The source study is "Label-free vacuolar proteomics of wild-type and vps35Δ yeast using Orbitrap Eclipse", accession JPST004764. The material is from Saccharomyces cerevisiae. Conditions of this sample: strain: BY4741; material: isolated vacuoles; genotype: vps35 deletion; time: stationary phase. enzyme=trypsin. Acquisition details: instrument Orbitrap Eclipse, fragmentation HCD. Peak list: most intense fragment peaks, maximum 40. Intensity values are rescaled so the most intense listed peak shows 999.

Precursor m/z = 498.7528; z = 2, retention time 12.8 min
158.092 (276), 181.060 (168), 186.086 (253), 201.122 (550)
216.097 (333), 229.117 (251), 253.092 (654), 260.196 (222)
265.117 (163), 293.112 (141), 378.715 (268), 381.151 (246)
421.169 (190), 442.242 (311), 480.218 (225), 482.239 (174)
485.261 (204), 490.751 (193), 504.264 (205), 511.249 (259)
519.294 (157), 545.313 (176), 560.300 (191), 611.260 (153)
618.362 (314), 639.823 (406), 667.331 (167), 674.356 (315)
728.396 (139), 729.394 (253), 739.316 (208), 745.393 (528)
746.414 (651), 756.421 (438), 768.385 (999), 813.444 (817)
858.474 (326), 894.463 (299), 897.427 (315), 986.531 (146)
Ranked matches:
1. VEGSISNYK (confidence 90%)
Mods: none | Calculated monoisotopic mass: 995.4924 Da | Explained intensity: 19% | Bonds covered: 3 of 8 | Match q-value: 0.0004 | Measured neutral mass: 995.491 Da | Residues the ladder does not order: G3-I5, S6-K9
Peak labels: 511.249 y_4, 768.385 y_7, 897.427 y_8, 229.117 b_2, 201.122 a_2
Likely co-fragmented peptide: SQYEQLAEQNRK, charge 3, m/z 498.58; its peaks: 216.097 b_2, 545.313 y_4, 674.356 y_5, 745.393 y_6, 858.474 y_7, 986.531 y_8